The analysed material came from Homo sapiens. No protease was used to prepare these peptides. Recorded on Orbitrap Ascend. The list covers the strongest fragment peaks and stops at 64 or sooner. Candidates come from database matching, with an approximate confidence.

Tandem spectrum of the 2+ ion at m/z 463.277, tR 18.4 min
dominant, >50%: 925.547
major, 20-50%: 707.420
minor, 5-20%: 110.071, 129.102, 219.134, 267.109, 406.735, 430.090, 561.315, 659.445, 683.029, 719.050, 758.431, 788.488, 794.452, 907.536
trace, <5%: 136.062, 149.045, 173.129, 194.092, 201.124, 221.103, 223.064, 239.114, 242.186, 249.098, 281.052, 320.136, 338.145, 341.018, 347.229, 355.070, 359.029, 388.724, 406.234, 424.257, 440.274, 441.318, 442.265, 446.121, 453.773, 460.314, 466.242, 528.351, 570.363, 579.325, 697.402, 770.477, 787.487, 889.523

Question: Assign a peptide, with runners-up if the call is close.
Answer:
1. HEAKIKSL: high, 99%

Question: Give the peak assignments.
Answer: immonium H (110.071) | y2-H2O (201.124) | y2 (219.134) | a2 (239.114) | b2-H2O (249.098) | b2 (267.109) | b3-H2O (320.136) | b3 (338.145) | y3 (347.229) | b7-H2O++ (388.724) | internal-AKIK (441.318) | internal-EAKI (442.265) | y4 (460.314) | b4 (466.242) | b5-H2O (561.315) | b5 (579.325) | y6 (659.445) | b6 (707.420) | y7-H2O (770.477) | y7 (788.488) | b7 (794.452) | parent (925.547)

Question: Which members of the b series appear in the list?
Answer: b2, b3, b4, b5, b6 and b7.

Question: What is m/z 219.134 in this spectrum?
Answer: The peak at m/z 219.134 is the ion y2, which here means the last 2 residues (SL), charge 1+.